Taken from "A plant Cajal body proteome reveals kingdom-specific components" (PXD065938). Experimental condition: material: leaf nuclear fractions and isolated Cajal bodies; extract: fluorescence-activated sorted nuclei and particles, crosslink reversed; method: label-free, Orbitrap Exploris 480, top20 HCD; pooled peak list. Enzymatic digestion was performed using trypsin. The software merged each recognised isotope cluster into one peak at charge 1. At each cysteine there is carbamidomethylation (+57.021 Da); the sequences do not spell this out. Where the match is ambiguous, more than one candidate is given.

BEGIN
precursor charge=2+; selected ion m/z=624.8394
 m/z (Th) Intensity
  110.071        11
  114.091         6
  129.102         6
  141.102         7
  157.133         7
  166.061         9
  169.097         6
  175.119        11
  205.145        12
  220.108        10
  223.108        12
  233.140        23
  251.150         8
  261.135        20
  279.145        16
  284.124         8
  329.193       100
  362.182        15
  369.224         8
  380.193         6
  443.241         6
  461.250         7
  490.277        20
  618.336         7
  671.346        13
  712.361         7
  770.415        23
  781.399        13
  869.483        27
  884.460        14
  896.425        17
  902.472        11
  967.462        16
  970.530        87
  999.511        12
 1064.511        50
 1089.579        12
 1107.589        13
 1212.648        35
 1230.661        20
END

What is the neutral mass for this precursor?
1247.664 Da, where the mass equals 2 times (m/z − 1.00728).

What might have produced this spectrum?
[Acetyl]-VHTVVLNDPGR 90%

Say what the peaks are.
110.071 -> Imm-H; 114.091 -> a1; 175.119 -> y1; 251.150 -> a2; 261.135 -> b2-H2O; 279.145 -> b2; 329.193 -> y3; 362.182 -> b3-H2O; 380.193 -> b3; 461.250 -> b4-H2O; 671.346 -> y6; 770.415 -> y7; 869.483 -> y8; 902.472 -> b8-H2O; 970.530 -> y9; 1089.579 -> y10-H2O; 1107.589 -> y10